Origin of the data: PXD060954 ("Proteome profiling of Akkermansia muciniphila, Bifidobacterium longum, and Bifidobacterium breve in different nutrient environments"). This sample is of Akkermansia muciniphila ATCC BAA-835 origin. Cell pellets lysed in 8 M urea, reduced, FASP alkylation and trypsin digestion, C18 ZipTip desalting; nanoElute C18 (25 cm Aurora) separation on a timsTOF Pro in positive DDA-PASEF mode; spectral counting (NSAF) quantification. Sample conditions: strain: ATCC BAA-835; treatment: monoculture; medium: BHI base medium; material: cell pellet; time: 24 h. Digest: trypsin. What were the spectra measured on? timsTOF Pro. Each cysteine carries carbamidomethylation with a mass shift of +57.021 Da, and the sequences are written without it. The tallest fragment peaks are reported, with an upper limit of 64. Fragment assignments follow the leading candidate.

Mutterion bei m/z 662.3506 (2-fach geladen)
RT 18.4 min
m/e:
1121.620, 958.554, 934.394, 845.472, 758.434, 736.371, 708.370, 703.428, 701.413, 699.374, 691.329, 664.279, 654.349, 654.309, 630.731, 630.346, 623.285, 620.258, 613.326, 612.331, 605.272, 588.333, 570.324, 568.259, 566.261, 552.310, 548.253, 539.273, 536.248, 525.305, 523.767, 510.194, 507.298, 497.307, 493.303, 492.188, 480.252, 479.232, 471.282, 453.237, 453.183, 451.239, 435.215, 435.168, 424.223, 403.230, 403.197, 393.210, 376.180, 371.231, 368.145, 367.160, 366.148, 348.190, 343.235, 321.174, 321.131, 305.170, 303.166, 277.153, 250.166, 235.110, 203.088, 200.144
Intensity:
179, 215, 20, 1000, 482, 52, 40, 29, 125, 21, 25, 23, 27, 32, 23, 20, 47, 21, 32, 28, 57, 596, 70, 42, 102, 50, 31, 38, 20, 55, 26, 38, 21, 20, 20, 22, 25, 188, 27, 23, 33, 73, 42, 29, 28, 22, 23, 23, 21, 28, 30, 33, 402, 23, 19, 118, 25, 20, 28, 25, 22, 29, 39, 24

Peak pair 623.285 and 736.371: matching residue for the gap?
The match is leucine or isoleucine (L/I): gap 113.086, residue mass 113.084.

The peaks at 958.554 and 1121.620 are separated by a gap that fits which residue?
The peaks are 163.066 apart, matching tyrosine (Y) with residue mass 163.063.

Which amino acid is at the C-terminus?
Lysine, written K.

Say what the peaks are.
y3 = 321.174; y6 = 588.333; y7 = 701.413; y8 = 758.434; y9 = 845.472; y10 = 958.554; y11 = 1121.620; b2 = 203.088; b3 = 366.148; b4 = 479.232; b5 = 566.261; b6 = 623.285; b7 = 736.371; y3-H2O = 303.166; y6-H2O = 570.324; y11-H2O^2 = 552.310; b5-H2O = 548.253; b6-H2O = 605.272; a4 = 451.239; a7 = 708.370; int(YL) = 277.153; int(AYL) = 348.190; int(LSGL) = 371.231

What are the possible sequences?
MAYLSGLPAVSSK (prob. 0.99)

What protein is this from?
Thiazole synthase (thiG, B2UQ18), residues 236 to 248.

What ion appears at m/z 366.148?
At m/z 366.148: b3, corresponding to the first 3 residues (MAY), charge 1+.

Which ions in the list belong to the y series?
y3, y6, y7, y8, y9, y10 and y11.

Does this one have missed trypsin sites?
Zero missed sites.